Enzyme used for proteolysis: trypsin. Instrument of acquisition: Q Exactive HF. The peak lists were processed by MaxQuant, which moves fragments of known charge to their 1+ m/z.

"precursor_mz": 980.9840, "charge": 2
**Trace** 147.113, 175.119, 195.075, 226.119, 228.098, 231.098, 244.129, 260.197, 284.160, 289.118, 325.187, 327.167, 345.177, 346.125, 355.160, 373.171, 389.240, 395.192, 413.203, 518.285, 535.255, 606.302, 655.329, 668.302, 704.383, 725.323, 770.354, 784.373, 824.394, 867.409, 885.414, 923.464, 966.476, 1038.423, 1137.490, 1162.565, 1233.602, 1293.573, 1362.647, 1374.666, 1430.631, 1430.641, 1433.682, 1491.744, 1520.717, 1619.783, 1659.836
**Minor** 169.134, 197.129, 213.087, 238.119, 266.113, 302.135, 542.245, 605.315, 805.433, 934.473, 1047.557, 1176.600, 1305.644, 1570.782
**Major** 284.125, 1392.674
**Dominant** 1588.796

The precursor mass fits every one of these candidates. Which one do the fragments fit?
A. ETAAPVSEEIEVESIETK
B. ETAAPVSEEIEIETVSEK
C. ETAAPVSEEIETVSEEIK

C = ETAAPVSEEIETVSEEIK. b and y ion matches: 13 for A, 13 for B and 18 for C.

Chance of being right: 99%
Fragment annotation:
* 1588.796 = y(14)
* 1392.674 = y(12)
* 284.125 = b(3)-H2O
* 302.135 = b(3)
* 169.134 = PV-CO internal
* 934.473 = y(8)
* 605.315 = y(5)
* 1047.557 = y(9)
* 1176.600 = y(10)
* 805.433 = y(7)
* 197.129 = PV internal
* 1305.644 = y(11)
* 542.245 = PVSEE internal
* 213.087 = b(2)-H2O
* 1570.782 = y(14)-H2O
* 355.160 = b(4)-H2O
* 373.171 = b(4)
* 1491.744 = y(13)
* 284.160 = PVS internal
* 655.329 = PVSEEI internal
* 704.383 = y(6)
* 147.113 = y(1)
* 260.197 = y(2)
* 346.125 = SEE internal
* 1659.836 = y(15)
* 413.203 = PVSE internal
* 231.098 = b(2)
* 345.177 = a(4)
* 244.129 = TAA internal
* 518.285 = y(4)
* 1374.666 = y(12)-H2O
* 389.240 = y(3)
* 226.119 = TAA-H2O internal